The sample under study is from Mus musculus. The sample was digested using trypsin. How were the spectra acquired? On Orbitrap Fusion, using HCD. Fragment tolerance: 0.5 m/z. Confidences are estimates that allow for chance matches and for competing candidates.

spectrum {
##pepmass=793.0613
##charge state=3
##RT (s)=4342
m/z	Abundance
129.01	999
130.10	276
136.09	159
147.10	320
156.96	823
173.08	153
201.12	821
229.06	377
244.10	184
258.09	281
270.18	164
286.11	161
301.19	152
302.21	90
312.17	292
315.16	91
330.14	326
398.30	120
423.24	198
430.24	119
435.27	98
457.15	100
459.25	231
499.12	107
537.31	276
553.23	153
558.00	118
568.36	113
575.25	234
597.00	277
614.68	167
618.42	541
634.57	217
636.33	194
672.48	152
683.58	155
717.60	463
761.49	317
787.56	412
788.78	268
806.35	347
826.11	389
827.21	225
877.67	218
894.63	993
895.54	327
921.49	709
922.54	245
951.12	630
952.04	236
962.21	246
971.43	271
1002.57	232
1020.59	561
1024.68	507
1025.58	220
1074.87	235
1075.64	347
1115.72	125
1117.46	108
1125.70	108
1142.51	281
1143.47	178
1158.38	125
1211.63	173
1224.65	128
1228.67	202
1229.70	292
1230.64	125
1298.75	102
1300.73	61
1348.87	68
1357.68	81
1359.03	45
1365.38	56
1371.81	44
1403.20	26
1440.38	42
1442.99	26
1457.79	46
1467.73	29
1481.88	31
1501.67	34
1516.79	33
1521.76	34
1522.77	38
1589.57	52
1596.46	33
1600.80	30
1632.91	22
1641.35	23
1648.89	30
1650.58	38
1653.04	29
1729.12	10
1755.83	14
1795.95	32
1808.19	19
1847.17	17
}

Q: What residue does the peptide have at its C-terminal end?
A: K (lysine).

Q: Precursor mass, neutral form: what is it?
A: 2376.162 Da [(m/z − 1.00728) × 3].

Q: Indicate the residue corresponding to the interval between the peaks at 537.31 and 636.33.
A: The two peaks differ by 99.02; this matches valine (V), residue mass 99.07.

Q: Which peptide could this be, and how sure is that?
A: DLTFLHEGNDSKVDGLVNFEK, 99%

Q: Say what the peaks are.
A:
147.10,y1
423.24,y3
537.31,y4
636.33,y5
806.35,y7
921.49,y8
1020.59,y9
618.42,y11^2
1521.76,y14
761.49,y14^2
826.11,y15^2
894.63,y16^2
597.00,y16^3
951.12,y17^2
634.57,y17^3
1024.68,y18^2
683.58,y18^3
1074.87,y19^2
229.06,b2
330.14,b3
457.15,b8^2
1142.51,b10
1357.68,b12
129.01,y1-H2O
258.09,y2-H2O
1002.57,y9-H2O
312.17,b3-H2O
459.25,b4-H2O
201.12,a2
1600.80,a15
575.25,y10^2 or b16-H2O^3
922.54,y8+i
1143.47,b10+i
1522.77,y14+i

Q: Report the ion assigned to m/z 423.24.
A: The ion observed at m/z 423.24 is y3. It represents the last 3 residues (FEK), charge 1+.

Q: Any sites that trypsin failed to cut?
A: After K12; 1 in total.